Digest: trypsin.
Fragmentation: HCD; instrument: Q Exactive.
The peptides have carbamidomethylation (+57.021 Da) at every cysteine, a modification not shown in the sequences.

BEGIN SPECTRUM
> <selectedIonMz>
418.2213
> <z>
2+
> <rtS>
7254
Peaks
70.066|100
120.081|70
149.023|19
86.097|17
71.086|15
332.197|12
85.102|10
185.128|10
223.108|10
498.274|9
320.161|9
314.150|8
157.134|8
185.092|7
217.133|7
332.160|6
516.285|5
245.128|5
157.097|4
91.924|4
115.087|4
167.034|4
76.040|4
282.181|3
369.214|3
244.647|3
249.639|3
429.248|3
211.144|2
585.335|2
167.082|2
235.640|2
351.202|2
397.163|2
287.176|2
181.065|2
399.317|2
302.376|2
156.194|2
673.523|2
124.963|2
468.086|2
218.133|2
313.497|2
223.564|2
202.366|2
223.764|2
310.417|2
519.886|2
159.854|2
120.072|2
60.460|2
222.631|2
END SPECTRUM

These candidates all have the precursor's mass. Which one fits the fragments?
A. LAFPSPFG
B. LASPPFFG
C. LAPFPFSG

Candidate A. How many b and y ions match? 7 for A, 4 for B and 4 for C.

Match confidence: 0.98
Fragment annotation: 76.040 y1, 223.108 y2, 320.161 y3, 185.128 b2, 332.197 b3, 429.248 b4, 516.285 b5, 498.274 b5-H2O, 157.134 a2, 157.097 int PS-CO, 167.082 int PS-H2O, 185.092 int PS, 217.133 int FP-CO, 245.128 int FP, 314.150 int FPS-H2O, 332.160 int FPS, 70.066 imm P, 86.097 imm L/I, 120.081 imm F